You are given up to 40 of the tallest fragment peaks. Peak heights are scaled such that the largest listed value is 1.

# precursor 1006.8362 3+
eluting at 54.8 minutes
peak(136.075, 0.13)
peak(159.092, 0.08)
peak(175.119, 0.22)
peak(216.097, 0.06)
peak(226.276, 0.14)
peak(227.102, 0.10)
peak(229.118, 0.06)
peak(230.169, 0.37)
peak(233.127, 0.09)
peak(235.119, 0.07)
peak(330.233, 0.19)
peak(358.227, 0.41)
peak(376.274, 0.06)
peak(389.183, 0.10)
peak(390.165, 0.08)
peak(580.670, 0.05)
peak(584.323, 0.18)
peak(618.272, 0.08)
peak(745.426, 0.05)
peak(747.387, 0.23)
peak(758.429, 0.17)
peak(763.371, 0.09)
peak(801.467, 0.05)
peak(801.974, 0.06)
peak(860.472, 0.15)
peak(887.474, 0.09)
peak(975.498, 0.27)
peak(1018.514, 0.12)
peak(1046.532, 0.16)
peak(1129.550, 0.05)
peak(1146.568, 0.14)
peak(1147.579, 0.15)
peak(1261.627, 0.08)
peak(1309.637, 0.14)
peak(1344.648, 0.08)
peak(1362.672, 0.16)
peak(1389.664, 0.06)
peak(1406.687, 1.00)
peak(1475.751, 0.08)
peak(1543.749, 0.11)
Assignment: (+229.16)-QPEYLDATGGTLHPYQMEGLNWLR (high, 99%)
Theoretical neutral mass: 3017.4908 Da | Precursor mass error: -1.3 ppm | Cleavages seen: 17 of 23 | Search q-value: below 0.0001 | Source protein: Chromodomain-helicase-DNA-binding protein 4 (CHD4, Q14839) | Residues: 715-738 | Organism: Homo sapiens | Order taken from the database: P2-E3, G19-L23
Matched peaks: 136.075 -> imm Y | 159.092 -> imm W | 175.119 -> y1 | 216.097 -> TGG internal | 227.102 -> PE internal | 229.118 -> LD internal | 230.169 -> cleaved tag | 235.119 -> HP internal | 330.233 -> a1 | 358.227 -> b1 | 389.183 -> PYQ internal | 390.165 -> PEY internal | 584.323 -> b3 | 618.272 -> PEYLD internal | 747.387 -> b4 | 758.429 -> y6 | 763.371 -> y12-H2O^2 | 860.472 -> b5 | 887.474 -> y7 | 975.498 -> b6 | 1018.514 -> y8 | 1046.532 -> b7 | 1146.568 -> y9 | 1147.579 -> b8 | 1261.627 -> b10 | 1309.637 -> y10 | 1344.648 -> b11-H2O | 1362.672 -> b11 | 1389.664 -> y11-NH3 | 1406.687 -> y11 | 1475.751 -> b12 | 1543.749 -> y12

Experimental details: Species sampled: Homo sapiens. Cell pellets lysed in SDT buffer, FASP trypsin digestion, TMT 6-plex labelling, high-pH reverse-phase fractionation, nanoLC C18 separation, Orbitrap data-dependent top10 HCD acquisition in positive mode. Sample details: strain: SaOS-2; material: osteosarcoma cells; tmt mix: MST4 overexpression and empty vector control, three replicates each. The digesting enzyme was trypsin. Recorded with HCD fragmentation (instrument: Orbitrap Fusion).